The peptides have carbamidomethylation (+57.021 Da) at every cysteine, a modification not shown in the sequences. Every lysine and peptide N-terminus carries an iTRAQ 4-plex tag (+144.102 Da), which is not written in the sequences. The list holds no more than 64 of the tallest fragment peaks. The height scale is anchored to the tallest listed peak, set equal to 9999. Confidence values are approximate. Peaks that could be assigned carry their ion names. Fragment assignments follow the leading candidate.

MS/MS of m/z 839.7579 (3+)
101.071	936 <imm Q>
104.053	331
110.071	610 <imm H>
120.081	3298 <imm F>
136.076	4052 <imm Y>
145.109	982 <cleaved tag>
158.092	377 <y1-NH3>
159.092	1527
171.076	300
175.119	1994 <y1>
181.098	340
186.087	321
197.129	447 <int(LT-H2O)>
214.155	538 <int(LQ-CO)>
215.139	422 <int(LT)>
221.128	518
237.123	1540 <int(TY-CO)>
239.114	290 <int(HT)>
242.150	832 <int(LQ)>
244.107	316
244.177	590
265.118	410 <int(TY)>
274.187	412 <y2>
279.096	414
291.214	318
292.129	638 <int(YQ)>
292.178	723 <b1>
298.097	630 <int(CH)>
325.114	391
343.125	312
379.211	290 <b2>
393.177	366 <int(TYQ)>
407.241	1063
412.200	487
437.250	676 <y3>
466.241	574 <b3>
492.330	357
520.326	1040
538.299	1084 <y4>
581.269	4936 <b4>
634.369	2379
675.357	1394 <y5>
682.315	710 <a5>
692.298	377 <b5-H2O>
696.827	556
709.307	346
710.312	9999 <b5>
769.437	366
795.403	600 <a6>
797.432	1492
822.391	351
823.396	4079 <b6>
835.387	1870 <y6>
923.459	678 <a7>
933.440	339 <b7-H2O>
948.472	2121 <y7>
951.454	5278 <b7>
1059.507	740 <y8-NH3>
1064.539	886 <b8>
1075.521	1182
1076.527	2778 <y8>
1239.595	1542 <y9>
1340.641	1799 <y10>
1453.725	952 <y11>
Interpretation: FSSDELQILTYQLCHTYVR, 0.99
Modifications: only the fixed ones
Elemental formula: C110[13C]3H173N28[15N]O34S
Calculated monoisotopic mass: 2516.2491 Da
Bonds covered: 18 of 18
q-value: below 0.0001
Order not fixed by the main ion series: none

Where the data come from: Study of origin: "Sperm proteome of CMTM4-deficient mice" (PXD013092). The sample was sourced from Mus musculus. Recorded for this sample: material: sperm; itraq mix: Cmtm4 knockout and wild type. enzyme=trypsin. What were the spectra measured on? Q Exactive.